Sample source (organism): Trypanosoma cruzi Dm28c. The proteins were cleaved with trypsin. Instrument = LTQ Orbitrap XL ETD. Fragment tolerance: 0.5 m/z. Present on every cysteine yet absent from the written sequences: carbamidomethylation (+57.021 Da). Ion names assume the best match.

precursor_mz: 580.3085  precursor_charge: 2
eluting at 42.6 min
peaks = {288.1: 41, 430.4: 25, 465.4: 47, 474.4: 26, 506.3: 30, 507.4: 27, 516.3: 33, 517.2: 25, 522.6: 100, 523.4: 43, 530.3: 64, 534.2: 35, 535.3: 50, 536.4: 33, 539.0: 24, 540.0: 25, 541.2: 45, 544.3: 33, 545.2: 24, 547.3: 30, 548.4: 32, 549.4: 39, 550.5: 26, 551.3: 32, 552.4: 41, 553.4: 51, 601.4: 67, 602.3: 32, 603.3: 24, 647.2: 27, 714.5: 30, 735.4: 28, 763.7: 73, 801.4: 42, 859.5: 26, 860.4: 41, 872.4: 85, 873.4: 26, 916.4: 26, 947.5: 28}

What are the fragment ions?
y5 (530.3); y6 +A (601.4); y7 +L (714.5); y8 +S (801.4); y9 +A (872.4); b2 +TW (288.1); b9 (916.4); y6 iso1 (602.3); y9 iso1 (873.4)

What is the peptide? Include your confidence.
TWASLASAQPK [almost certain]

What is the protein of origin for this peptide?
RNA-binding protein (TCDM_02118, V5BX42), residues 258 to 268.

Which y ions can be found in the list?
y5, y6, y7, y8 and y9.

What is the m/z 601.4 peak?
m/z 601.4 represents y6, namely the last 6 residues (ASAQPK), charge 1+.

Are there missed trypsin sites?
No site was missed.